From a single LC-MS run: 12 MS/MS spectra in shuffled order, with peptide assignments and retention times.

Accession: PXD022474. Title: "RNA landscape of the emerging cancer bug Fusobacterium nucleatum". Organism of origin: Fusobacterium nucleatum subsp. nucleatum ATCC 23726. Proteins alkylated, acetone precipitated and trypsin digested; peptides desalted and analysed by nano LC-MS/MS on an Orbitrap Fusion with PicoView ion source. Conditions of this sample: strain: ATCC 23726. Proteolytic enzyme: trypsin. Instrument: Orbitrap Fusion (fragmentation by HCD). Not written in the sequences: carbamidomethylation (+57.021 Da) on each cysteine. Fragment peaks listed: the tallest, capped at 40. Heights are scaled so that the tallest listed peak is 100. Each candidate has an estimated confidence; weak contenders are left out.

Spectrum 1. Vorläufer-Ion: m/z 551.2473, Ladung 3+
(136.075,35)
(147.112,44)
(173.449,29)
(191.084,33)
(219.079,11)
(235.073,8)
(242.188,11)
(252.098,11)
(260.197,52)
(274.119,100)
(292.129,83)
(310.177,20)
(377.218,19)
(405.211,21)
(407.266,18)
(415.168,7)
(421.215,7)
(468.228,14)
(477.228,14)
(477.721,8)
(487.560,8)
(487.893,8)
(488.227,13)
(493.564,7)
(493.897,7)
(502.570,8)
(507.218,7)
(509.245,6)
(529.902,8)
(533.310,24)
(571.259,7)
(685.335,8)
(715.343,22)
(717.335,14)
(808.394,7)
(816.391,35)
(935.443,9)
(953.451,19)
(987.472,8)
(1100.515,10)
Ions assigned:
y1: 147.112
y2: 310.177
y5: 715.343
y6: 816.391
y7: 953.451
y7^2: 477.228
y8: 1100.515
y11^2: 717.335
b2: 219.079
y7-18: 935.443
y7-18^2: 468.228
y11-64^2: 685.335
a2: 191.084
internal TYNQ: 507.218
immonium Y: 136.075
Interpretation: M(ox)ASM(ox)VFHTYNQYK
Estimated probability: 0.99
Recorded at 22.2 min

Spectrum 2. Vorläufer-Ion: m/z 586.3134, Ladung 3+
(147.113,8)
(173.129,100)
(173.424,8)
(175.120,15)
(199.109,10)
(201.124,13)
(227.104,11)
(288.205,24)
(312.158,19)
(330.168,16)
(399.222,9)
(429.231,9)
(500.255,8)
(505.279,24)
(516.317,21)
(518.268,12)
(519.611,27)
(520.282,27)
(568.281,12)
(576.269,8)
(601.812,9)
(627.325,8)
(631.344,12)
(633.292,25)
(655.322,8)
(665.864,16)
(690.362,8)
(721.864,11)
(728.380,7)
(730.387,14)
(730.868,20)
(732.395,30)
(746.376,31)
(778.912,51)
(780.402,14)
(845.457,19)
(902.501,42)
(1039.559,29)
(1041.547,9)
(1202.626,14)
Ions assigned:
y1: 175.120
y2: 288.205
y4: 516.317
y5: 631.344
y6: 732.395
y8: 902.501
y9: 1039.559
y9^2: 520.282
y10: 1202.626
y10^2: 601.812
y11^2: 665.864
y12^2: 730.387
y13^2: 778.912
y13^3: 519.611
b2: 201.124
y12-17^2: 721.864
a2: 173.129
internal PE-28: 199.109
internal PE: 227.104
internal LTD-18: 312.158
internal LTD: 330.168
internal PEKYH: 655.322
Interpretation: SLPEKYHGLTDVEIR
Estimated probability: 0.99
Recorded at 24.8 min

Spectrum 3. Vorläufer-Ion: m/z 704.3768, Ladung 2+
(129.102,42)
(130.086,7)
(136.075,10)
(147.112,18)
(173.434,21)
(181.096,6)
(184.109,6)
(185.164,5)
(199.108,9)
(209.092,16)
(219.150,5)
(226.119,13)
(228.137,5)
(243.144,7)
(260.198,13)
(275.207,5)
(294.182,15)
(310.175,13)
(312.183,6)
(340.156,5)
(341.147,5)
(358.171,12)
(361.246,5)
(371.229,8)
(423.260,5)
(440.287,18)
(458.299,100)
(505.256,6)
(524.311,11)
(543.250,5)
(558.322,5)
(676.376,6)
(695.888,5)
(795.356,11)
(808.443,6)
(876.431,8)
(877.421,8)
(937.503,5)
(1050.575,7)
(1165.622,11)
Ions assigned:
y1: 147.112
y2: 310.175
y3: 423.260
y4: 524.311
y7: 808.443
y8: 937.503
y9: 1050.575
y10: 1165.622
b2: 243.144
b3: 358.171
y1-18: 129.102
y1-17: 130.086
b2-17: 226.119
b3-18: 340.156
b3-17: 341.147
immonium Y: 136.075
Interpretation: NKDLENAVTLYK
Estimated probability: 0.99
Recorded at 25.0 min

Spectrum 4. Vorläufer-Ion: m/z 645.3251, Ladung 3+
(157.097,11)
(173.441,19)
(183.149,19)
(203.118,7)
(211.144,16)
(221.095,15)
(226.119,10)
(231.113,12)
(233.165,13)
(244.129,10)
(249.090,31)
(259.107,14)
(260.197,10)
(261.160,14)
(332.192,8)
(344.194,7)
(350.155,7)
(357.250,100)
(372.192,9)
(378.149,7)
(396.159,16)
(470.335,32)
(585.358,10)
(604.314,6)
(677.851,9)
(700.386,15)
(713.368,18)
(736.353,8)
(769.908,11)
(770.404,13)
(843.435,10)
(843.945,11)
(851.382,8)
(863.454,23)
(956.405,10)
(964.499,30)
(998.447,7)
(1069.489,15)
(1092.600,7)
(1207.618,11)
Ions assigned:
y2: 260.197
y3: 357.250
y4: 470.335
y5: 585.358
y6: 700.386
y7: 863.454
y8: 964.499
y9: 1092.600
y10: 1207.618
y10^2: 604.314
y11^2: 677.851
y12^2: 713.368
y13^2: 769.908
y14^2: 843.435
b2: 249.090
b3: 396.159
b3-18: 378.149
a2: 221.095
internal IP-28: 183.149
internal IP: 211.144
internal FL-28: 233.165
internal DK: 244.129
internal FL: 261.160
y13^2 M+1: 770.404
Interpretation: M(ox)TFLAFDKTYDDIPIK
Estimated probability: 0.99
Recorded at 31.6 min

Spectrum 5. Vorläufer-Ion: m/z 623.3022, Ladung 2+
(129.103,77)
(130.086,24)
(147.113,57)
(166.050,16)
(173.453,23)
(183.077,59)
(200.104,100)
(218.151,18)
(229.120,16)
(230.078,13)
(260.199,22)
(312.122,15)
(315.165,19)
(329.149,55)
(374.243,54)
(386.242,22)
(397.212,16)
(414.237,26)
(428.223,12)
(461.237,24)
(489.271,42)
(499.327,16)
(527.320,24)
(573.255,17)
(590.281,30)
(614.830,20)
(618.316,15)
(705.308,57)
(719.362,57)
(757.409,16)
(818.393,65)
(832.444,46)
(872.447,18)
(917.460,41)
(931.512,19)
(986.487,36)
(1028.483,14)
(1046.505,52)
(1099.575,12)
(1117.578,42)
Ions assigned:
y1: 147.113
y2: 218.151
y4: 461.237
y5: 590.281
y6: 705.308
y7: 818.393
y8: 917.460
y9: 1046.505
b2: 200.104
b3: 329.149
y1-18: 129.103
y1-17: 130.086
y5-17: 573.255
b2-17: 183.077
b3-17: 312.122
internal EV: 229.120
Interpretation: AQEVIDENEAK
Estimated probability: 0.99
Probably mixed in: KGEVITENNIK/2 at m/z 622.85, with y2 260.199, b3 315.165, y3 374.243, b4 414.237, b5 527.320, b7 757.409
Recorded at 19.7 min

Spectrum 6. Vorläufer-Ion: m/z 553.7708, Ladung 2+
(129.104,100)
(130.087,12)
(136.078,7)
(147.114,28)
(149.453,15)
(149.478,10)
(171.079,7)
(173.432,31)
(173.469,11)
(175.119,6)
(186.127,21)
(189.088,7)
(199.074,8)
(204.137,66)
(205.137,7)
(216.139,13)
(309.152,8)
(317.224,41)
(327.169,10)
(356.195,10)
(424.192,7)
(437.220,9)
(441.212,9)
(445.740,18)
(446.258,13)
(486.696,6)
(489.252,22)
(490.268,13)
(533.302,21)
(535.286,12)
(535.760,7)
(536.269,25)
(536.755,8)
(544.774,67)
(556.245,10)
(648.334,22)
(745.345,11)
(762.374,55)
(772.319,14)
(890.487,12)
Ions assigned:
y1: 147.114
y2: 204.137
y3: 317.224
y4: 446.258
y5: 533.302
y6: 648.334
y7: 762.374
y8: 890.487
y8^2: 445.740
y9^2: 489.252
y1-18: 129.104
y1-17: 130.087
y2-18: 186.127
y7-17: 745.345
y8-17^2: 437.220
b2-18: 199.074
b3-18: 327.169
b4-18: 441.212
b5-18: 556.245
b7-18: 772.319
a2: 189.088
precursor-18^2: 544.774
internal SK: 216.139
Interpretation: ESKNDSELGK
Estimated probability: 0.99
Recorded at 14.1 min

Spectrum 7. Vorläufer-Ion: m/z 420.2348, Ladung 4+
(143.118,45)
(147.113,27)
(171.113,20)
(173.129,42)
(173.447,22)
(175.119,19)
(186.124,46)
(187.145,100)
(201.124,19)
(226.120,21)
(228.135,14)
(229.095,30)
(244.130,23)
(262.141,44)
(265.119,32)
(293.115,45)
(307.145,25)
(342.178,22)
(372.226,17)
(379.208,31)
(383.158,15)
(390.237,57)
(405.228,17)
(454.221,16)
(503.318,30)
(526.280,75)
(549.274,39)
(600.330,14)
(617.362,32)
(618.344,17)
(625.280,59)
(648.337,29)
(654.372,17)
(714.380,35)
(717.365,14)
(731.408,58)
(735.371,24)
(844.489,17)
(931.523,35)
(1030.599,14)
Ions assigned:
y1: 147.113
y2: 262.141
y3: 390.237
y4: 503.318
y5: 617.362
y6: 731.408
y7: 844.489
y8: 931.523
y9: 1030.599
b2: 171.113
b3: 228.135
b6: 648.337
y2-18: 244.130
y3-18: 372.226
y5-17: 600.330
y6-17: 714.380
a2: 143.118
internal SL-28: 173.129
internal GK: 186.124
internal SL: 201.124
internal NN: 229.095
internal YE-28: 265.119
internal YE: 293.115
internal LNN: 342.178
Interpretation: VAGKYEVSLNNIKDK
Estimated probability: 0.99
Recorded at 22.5 min

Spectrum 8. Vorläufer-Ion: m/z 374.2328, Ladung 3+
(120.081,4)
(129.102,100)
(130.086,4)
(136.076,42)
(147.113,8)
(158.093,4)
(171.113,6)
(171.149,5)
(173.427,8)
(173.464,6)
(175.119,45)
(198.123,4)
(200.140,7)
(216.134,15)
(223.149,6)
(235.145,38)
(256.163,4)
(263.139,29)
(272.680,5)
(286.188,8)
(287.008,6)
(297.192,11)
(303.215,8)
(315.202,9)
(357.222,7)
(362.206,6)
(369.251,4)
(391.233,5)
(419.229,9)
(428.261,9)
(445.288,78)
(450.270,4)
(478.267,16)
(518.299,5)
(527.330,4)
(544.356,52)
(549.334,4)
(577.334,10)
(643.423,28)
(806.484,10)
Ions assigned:
y1: 175.119
y2: 303.215
y4: 445.288
y4^2: 223.149
y5: 544.356
y5^2: 272.680
y6: 643.423
y7: 806.484
b2: 216.134
b3: 315.202
b4: 478.267
b5: 577.334
y1-17: 158.093
y2-17: 286.188
y3-17: 357.222
y4-17: 428.261
y5-17: 527.330
b2-18: 198.123
b3-18: 297.192
a4: 450.270
internal VA: 171.113
internal AK: 200.140
internal VY-28: 235.145
internal VY: 263.139
internal VYV: 362.206
internal KVY: 391.233
immonium Y: 136.076
Interpretation: SKVYVVAAKR
Estimated probability: 0.99
Recorded at 17.0 min

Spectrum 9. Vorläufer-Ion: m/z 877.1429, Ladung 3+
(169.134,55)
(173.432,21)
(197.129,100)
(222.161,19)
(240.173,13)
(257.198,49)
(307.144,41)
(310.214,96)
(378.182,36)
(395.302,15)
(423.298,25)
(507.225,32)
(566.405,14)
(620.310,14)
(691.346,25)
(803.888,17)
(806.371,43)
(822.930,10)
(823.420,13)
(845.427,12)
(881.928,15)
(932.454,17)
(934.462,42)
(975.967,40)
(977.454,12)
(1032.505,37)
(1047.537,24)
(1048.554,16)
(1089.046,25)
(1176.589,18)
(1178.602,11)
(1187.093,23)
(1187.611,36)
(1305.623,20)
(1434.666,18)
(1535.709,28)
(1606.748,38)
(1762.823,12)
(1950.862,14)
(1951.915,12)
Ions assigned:
y2: 307.144
y3: 378.182
y4: 507.225
y5: 620.310
y6: 691.346
y7: 806.371
y8: 934.462
y9: 1047.537
y10: 1176.589
y11: 1305.623
y12: 1434.666
y13: 1535.709
y14: 1606.748
y14^2: 803.888
y16: 1762.823
y16^2: 881.928
y17^2: 932.454
y18^2: 975.967
y19^2: 1032.505
y20^2: 1089.046
y22^2: 1187.093
b2: 257.198
b5: 566.405
y22-17^2: 1178.602
b2-17: 240.173
internal PV-28: 169.134
internal PV: 197.129
internal PVI: 310.214
internal PVII: 423.298
Interpretation: KKPVIISTGVATEEEIKDAIEACK
Estimated probability: 0.99
Recorded at 29.2 min

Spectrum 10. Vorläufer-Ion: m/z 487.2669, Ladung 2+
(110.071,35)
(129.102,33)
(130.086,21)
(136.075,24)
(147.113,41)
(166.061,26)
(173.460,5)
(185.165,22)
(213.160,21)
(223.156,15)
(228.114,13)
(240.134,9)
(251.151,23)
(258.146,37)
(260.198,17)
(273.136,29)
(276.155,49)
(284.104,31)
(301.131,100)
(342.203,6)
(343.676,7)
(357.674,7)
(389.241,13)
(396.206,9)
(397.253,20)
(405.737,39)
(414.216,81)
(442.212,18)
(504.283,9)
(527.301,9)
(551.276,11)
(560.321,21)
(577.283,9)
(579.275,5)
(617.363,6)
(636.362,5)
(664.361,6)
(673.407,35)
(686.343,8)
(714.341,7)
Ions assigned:
y1: 147.113
y2: 260.198
y4: 560.321
y5: 673.407
y6^2: 405.737
b2: 301.131
b3: 414.216
b4: 577.283
b5: 714.341
b5^2: 357.674
y1-18: 129.102
y1-17: 130.086
b3-18: 396.206
a2: 273.136
a5: 686.343
internal HI-28: 223.156
internal HI: 251.151
internal IYHL: 527.301
internal HIYH: 551.276
immonium H: 110.071
immonium Y: 136.075
Interpretation: YHIYHLK
Estimated probability: 0.99
Recorded at 20.1 min

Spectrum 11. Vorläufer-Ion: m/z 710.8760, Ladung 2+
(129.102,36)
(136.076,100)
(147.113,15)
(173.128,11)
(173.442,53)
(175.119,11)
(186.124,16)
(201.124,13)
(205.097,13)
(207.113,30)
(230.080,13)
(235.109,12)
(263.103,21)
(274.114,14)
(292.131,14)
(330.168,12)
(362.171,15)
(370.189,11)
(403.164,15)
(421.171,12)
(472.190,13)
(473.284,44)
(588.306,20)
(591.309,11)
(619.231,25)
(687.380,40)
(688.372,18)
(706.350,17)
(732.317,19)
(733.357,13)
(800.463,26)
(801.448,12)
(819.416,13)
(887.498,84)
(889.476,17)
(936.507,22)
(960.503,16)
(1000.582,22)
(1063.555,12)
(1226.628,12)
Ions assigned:
y1: 175.119
y5: 473.284
y6: 588.306
y7: 687.380
y8: 800.463
y9: 887.498
y10: 1000.582
b2: 205.097
b3: 292.131
b4: 421.171
b4-18: 403.164
internal SEI: 330.168
Interpretation: FGSEISIVDGALGR
Estimated probability: 0.99
Recorded at 32.1 min

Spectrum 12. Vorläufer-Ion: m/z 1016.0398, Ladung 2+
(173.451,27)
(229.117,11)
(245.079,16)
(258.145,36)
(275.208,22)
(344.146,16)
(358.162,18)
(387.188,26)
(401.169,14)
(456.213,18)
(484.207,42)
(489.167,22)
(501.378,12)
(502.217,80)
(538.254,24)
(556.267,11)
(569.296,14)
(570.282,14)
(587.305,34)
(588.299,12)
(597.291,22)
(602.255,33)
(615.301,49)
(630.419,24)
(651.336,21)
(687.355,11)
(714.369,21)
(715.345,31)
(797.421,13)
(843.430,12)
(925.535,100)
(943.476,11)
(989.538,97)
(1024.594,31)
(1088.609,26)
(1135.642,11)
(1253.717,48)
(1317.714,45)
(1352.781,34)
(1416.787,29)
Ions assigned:
y2: 275.208
y4: 501.378
y5: 630.419
y8: 989.538
y9: 1088.609
y11: 1317.714
y12: 1416.787
b3: 258.145
b4: 387.188
b5: 502.217
b6: 615.301
b7: 714.369
b9: 943.476
y8-64: 925.535
y11-64: 1253.717
y12-64: 1352.781
b5-18: 484.207
b6-18: 597.291
a6: 587.305
internal VE: 229.117
internal ED: 245.079
internal VED: 344.146
internal EDI: 358.162
internal GVED: 401.169
internal PM(ox)DE: 489.167
internal PM(ox)DEL: 602.255
Interpretation: TGVEDIVTQVPM(ox)DELIKK
Estimated probability: 0.99
Recorded at 29.4 min